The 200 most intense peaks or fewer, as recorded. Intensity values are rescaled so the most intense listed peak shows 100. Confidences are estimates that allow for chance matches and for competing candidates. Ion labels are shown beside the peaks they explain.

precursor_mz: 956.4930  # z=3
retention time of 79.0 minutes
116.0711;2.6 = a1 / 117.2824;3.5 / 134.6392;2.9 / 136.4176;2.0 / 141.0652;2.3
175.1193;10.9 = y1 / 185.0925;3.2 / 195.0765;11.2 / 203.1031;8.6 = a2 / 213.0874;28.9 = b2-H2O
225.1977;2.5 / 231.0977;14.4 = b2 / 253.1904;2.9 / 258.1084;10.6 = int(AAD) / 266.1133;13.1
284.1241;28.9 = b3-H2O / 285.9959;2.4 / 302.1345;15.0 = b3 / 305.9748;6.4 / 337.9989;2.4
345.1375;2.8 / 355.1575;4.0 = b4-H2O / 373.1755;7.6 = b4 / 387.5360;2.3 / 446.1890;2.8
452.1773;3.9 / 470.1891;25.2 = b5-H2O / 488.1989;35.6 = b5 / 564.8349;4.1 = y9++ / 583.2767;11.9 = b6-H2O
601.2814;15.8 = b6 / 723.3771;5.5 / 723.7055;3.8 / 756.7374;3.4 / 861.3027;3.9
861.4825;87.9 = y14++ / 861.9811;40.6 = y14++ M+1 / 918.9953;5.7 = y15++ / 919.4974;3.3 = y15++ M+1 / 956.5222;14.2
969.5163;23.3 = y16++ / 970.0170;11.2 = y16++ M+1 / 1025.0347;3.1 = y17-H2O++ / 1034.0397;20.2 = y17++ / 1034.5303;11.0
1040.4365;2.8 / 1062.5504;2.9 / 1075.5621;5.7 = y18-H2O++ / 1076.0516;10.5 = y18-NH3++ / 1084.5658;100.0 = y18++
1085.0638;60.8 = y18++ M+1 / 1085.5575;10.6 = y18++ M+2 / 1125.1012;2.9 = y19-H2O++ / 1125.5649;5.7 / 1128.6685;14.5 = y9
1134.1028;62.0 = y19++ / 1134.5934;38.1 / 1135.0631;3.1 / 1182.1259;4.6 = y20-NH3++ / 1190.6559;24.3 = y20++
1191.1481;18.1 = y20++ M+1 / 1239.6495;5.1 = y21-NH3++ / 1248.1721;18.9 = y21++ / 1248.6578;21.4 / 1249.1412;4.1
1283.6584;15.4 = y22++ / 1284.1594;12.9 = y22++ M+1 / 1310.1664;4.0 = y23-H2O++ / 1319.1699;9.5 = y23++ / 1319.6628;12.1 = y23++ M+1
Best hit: [+42.0106]-TSAADLVTETDHLVEDLIISELRER, good
Modifications: acetylation on the N-terminus
Formula: C122H203N33O46
Monoisotopic mass: 2866.4560 Da
Bonds covered: 12 of 24
Protein: Inositol monophosphatase 2 (IMPA2, O14732)
Position in protein: 48-72
Species: Homo sapiens
Residues whose order the peaks leave open: T1-S2, H12-D16, L17-E24

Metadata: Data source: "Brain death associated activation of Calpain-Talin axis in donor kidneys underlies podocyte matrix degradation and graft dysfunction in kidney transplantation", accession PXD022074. Organism(s): Homo sapiens. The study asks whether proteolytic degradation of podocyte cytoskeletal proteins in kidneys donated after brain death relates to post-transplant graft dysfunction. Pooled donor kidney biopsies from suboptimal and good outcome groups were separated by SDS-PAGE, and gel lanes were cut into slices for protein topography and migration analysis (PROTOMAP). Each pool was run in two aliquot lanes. Conditions of this sample: run type: fraction series; material: kidney cortex biopsy, pooled; fraction: gel slice 17. Enzyme used for proteolysis: trypsin. Instrument | Q Exactive HF.